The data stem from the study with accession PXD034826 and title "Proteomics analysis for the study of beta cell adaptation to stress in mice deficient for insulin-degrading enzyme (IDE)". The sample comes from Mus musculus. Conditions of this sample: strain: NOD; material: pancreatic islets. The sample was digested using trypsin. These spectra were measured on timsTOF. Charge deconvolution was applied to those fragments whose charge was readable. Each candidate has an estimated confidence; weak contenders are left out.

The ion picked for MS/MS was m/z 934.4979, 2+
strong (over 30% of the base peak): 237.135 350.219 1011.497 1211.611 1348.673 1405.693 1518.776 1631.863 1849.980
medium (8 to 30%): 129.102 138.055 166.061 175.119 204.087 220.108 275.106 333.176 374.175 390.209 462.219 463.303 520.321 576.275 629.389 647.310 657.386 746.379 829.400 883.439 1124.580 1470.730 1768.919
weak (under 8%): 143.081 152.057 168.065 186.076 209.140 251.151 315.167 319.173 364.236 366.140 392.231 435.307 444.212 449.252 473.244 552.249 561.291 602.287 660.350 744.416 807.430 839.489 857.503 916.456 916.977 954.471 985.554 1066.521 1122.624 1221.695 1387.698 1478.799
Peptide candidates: {"VHLIGHSLGAHVAGEAGSR": "confident"}
Modifications: none; Mass error: -0.0 ppm; Backbone bonds with an ion: 16 of 18; Stretches of unproven order: G14-E15, G17-S18
Ions assigned: [(1405.693, "y15"), (350.219, "b3"), (1518.776, "y16"), (237.135, "b2"), (1631.863, "y17"), (1211.611, "y13"), (1011.497, "y11"), (1348.673, "y14"), (1768.919, "y18"), (1124.580, "y12"), (647.310, "y7"), (883.439, "y9"), (463.303, "b4"), (390.209, "y4"), (657.386, "b6"), (175.119, "y1"), (520.321, "b5"), (629.389, "a6"), (576.275, "y6"), (746.379, "y8"), (744.416, "b7"), (985.554, "b10"), (435.307, "a4"), (251.151, "internal HL"), (954.471, "y10"), (857.503, "b8"), (1122.624, "b11"), (1478.799, "b15"), (807.430, "y17-H2O++"), (1221.695, "b12"), (839.489, "b8-H2O"), (319.173, "y3"), (364.236, "internal HLI"), (209.140, "a2")]